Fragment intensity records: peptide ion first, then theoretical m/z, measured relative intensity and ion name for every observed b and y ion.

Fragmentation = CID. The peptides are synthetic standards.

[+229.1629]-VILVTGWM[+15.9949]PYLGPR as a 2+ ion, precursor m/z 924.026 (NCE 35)
{555.407, 100} b_3+
{654.475, 100} b_4+
{1193.577, 80} y_10+
{329.239, 60} b_1+
{442.323, 60} b_2+
{702.393, 60} y_6+
{755.523, 60} b_5+
{812.544, 40} b_6+
{1092.530, 40} y_9+
{1292.646, 40} y_11+
{1518.859, 40} b_11+
{998.624, 20} b_7+
{1145.659, 20} b_8+
{1405.775, 20} b_10+

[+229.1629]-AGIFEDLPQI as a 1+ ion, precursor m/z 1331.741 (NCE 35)
{862.451, 100} b_6+
{975.535, 72} b_7+
{1200.646, 11} b_9+
{747.424, 8} b_5+
{618.381, 5} b_4+
{471.313, 3} b_3+
{861.435, 2} y_7+
{1072.588, 2} b_8+

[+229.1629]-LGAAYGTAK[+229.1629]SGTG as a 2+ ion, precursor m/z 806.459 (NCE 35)
{646.392, 100} b_9++
{907.505, 79} y_8+
{768.943, 68} b_12++
{689.908, 65} b_10++
{542.350, 55} b_4+
{1070.568, 53} y_9+
{1269.664, 49} y_12+
{471.313, 46} b_3+
{705.413, 45} b_5+
{1141.605, 36} y_10+
{678.398, 32} y_5+
{400.276, 28} b_2+
{343.254, 26} b_1+
{718.419, 26} b_11++
{749.435, 25} y_6+
{762.435, 19} b_6+
{863.482, 15} b_7+
{1212.642, 13} y_11+
{850.483, 12} y_7+
{934.520, 11} b_8+
{635.335, 4} y_12++
{535.788, 2} y_9++
{1291.777, 1} b_9+

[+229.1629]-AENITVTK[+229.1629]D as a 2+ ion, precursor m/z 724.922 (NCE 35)
{658.403, 100} b_8++
{792.466, 83} y_5+
{430.250, 71} b_2+
{592.350, 64} y_3+
{657.377, 57} b_4+
{691.419, 49} y_4+
{544.293, 47} b_3+
{1019.593, 41} y_7+
{857.493, 34} b_6+
{301.207, 30} b_1+
{758.425, 29} b_5+
{905.551, 24} y_6+
{1148.636, 22} y_8+
{491.303, 20} y_2+
{958.541, 16} b_7+
{574.822, 11} y_8++
{510.300, 5} y_7++
{453.279, 4} y_6++
{346.213, 2} y_4++
{396.737, 1} y_5++

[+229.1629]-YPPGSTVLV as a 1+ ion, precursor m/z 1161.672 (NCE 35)
{769.445, 100} y_8+
{1044.593, 26} b_8+
{931.509, 16} b_7+
{832.440, 6} b_6+
{393.234, 3} b_1+
{731.393, 3} b_5+
{672.393, 2} y_7+
{490.286, 1} b_2+
{644.361, 1} b_4+

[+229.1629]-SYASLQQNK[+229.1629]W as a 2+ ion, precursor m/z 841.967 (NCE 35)
{739.922, 100} b_9++
{1132.631, 26} y_7+
{638.335, 25} b_4+
{804.457, 21} y_4+
{879.477, 20} b_6+
{932.515, 20} y_5+
{676.398, 19} y_3+
{551.303, 18} b_3+
{1203.668, 18} y_8+
{751.419, 17} b_5+
{480.266, 15} b_2+
{1045.599, 13} y_6+
{1366.732, 11} y_9+
{317.202, 10} b_1+
{1007.536, 10} b_7+
{1121.579, 10} b_8+
{523.303, 8} y_6++
{562.355, 8} y_2+
{683.869, 1} y_9++

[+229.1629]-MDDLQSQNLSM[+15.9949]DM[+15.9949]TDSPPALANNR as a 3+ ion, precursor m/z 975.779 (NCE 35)
{852.469, 100} y_8+
{1274.625, 55} b_9+
{939.501, 50} y_9+
{832.407, 41} b_5+
{1047.498, 41} b_7+
{587.326, 39} y_5+
{474.242, 36} y_4+
{826.356, 36} y_15++
{426.738, 34} y_8++
{1161.541, 30} b_8+
{755.416, 23} y_7+
{704.349, 18} b_4+
{919.439, 18} b_6+
{1155.575, 18} y_11+
{403.205, 16} y_3+
{658.363, 16} y_6+
{1054.528, 16} y_10+
{782.840, 14} y_14++
{1361.657, 11} b_10+
{1508.692, 11} b_11+
{882.898, 9} y_16++
{476.238, 7} b_2+
{591.265, 7} b_3+
{709.322, 7} y_13++
{651.809, 5} y_12++
{1003.949, 5} y_18++
{1225.550, 5} y_22++
{1417.638, 5} y_13+
{1623.719, 5} b_12+
{1651.705, 5} y_15+
{378.212, 2} y_7++
{470.254, 2} y_9++
{578.291, 2} y_11++
{1111.494, 2} y_20++
{1168.036, 2} y_21++
{1302.611, 2} y_12+
{1986.829, 2} b_15+

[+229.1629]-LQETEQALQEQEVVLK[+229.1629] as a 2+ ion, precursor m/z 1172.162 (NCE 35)
{958.504, 100} b_6+
{1142.625, 93} b_8+
{376.276, 81} y_1+
{1270.684, 81} b_9+
{1029.541, 70} b_7+
{588.428, 63} y_3+
{1385.820, 63} y_10+
{489.360, 59} y_2+
{830.446, 56} b_5+
{944.598, 56} y_6+
{1399.727, 56} b_10+
{1854.965, 56} b_14+
{1073.640, 44} y_7+
{1513.879, 44} y_11+
{1968.049, 44} b_15+
{687.497, 41} y_4+
{1314.783, 41} y_9+
{701.403, 37} b_4+
{1656.828, 33} b_12+
{600.355, 26} b_3+
{1527.785, 26} b_11+
{816.539, 19} y_5+
{1743.969, 19} y_13+
{1201.699, 15} y_8+
{657.895, 11} y_9++
{1642.921, 11} y_12+
{1755.896, 11} b_13+
{471.313, 7} b_2+
{693.414, 7} y_10++
{937.009, 7} y_14++
{343.254, 4} b_1+
{821.964, 4} y_12++

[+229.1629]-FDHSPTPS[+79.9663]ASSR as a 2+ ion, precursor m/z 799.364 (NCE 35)
{492.266, 100} b_2+
{716.357, 42} b_4+
{1106.463, 34} y_10+
{914.457, 31} b_6+
{684.271, 17} y_6+
{420.220, 14} y_4+
{587.219, 11} y_5+
{712.308, 11} b_11++
{882.372, 11} y_8+
{629.324, 10} b_3+
{349.183, 9} y_3+
{785.319, 9} y_7+
{625.276, 8} b_9++
{377.239, 7} b_1+
{969.404, 7} y_9+
{611.248, 6} y_11++
{1423.609, 6} b_11+
{813.409, 5} b_5+
{1011.510, 5} b_7+
{1221.490, 5} y_11+
{485.206, 3} y_9++
{589.758, 3} b_8++
{506.258, 2} b_7++
{668.792, 2} b_10++
{262.151, 1} y_2+
{1178.508, 1} b_8+
{1336.577, 1} b_10+